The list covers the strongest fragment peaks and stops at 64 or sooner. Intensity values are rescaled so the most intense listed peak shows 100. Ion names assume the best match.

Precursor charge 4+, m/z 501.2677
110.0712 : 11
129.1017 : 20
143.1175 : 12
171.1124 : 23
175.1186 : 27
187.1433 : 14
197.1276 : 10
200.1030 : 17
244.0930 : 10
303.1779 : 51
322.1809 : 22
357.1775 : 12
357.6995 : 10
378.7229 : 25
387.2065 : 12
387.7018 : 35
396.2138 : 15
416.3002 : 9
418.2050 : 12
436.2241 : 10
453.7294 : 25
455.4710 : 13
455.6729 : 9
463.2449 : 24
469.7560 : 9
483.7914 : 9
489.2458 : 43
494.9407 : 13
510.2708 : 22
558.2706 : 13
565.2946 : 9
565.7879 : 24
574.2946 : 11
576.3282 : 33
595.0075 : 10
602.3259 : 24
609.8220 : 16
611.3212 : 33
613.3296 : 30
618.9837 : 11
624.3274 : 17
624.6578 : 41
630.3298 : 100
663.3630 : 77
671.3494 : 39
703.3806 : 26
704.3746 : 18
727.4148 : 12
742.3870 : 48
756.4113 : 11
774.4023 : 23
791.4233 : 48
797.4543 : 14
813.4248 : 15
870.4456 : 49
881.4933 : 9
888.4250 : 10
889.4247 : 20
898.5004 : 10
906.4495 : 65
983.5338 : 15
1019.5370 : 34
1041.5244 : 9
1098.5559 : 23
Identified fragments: 143.12 (a2) | 171.11 (b2) | 175.12 (y1) | 200.10 (internal AQ) | 244.09 (internal DQ) | 357.18 (internal QLD) | 387.21 (y6-H2O^2) | 387.70 (y6-NH3^2) | 396.21 (y6^2) | 453.73 (y7^2) | 463.24 (y3) | 510.27 (y8^2) | 565.29 (y9-H2O^2) | 565.79 (y9-NH3^2) | 574.29 (y9^2) | 576.33 (y4) | 609.82 (y10^2) | 611.32 (y15^3) | 630.33 (y16^3) | 663.36 (y5) | 671.35 (b6) | 774.40 (y6-NH3) | 791.42 (y6) | 889.42 (y7-NH3) | 906.45 (y7) | 983.53 (b9) | 1019.54 (y8)
Peptide call: LGSQRELAQLDQSIC[Carbamidomethyl]KR - 99%
Modified residues: carbamidomethylation on C15; Formula: C82H144N28O28S; Intensity explained: 53%; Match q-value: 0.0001; Protein: Divergent protein kinase domain 2A (DIPK2A, Q8NDZ4); Residues: 112-128; Precursor neutral mass: 2001.042 Da
Likely interfering peptide: KQLQDIATLADQR, 3+, precursor 500.61. Ions: 303.18 (y2) | 418.21 (y3) | 489.25 (y4) | 602.33 (y5) | 613.33 (b5) | 703.38 (y6) | 797.45 (b7) | 898.50 (b8)

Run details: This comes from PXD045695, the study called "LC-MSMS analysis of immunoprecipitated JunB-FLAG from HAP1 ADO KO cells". The specimen is from Homo sapiens. Conditions of this sample: strain: HAP1; material: cells; genotype: ADO knockout, transfected with JUNB-FLAG plasmid; health: chronic myelogenous leukemia derived cell line; treatment: non-targeting control siRNA; dose: 25 nM siRNA; medium: IMDM; extract: JUNB-FLAG immunoprecipitation (Flag-Trap), Arg-C digest. Mass spectrometer Orbitrap Eclipse, fragmentation HCD.